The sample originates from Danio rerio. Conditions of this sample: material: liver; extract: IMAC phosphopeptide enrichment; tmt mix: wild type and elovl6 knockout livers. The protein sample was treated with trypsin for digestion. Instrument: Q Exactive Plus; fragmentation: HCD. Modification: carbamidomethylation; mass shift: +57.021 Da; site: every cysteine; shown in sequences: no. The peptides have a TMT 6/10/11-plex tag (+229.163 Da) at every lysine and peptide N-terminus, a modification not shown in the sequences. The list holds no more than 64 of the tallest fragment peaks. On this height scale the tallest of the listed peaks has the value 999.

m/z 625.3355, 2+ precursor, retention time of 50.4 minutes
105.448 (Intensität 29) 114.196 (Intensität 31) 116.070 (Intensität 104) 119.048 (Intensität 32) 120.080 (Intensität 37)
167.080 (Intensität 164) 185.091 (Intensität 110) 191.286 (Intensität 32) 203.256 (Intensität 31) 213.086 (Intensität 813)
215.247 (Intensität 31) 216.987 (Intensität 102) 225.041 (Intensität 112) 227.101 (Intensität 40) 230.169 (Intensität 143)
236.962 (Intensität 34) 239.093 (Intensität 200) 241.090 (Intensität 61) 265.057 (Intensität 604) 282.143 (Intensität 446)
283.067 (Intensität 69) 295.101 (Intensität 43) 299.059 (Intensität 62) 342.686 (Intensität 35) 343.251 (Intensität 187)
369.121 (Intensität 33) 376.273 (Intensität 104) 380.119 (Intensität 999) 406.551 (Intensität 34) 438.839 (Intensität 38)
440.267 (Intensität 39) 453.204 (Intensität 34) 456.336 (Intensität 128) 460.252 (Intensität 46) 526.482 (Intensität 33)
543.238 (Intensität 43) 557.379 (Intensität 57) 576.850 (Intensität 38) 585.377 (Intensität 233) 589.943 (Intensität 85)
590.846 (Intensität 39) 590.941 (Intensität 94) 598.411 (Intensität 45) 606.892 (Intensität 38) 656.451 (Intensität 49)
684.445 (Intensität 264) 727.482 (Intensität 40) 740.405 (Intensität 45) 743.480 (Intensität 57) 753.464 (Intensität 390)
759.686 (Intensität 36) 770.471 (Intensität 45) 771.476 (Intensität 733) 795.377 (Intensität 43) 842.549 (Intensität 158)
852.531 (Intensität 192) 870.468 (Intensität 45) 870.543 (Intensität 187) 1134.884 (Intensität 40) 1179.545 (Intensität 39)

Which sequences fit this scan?
LLEVSVPS[+79.9663]P [0.99]

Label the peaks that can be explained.
380.12 → y3+
771.48 → b5+
265.06 → y2-H2O+
282.14 → y3-H3PO4+
753.46 → b5-H2O+
684.45 → b4+
585.38 → b3+
852.53 → b6-H2O+
343.25 → b1+
870.54 → b6+
842.55 → a6+
230.17 → intact tag
456.34 → b2+
185.09 → y2-H3PO4+
116.07 → y1+
283.07 → y2+
557.38 → a3+
743.48 → a5+
656.45 → a4+

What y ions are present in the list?
y1, y2 and y3.

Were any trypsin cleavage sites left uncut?
Count: 0.

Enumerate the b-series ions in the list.
b1, b2, b3, b4, b5 and b6.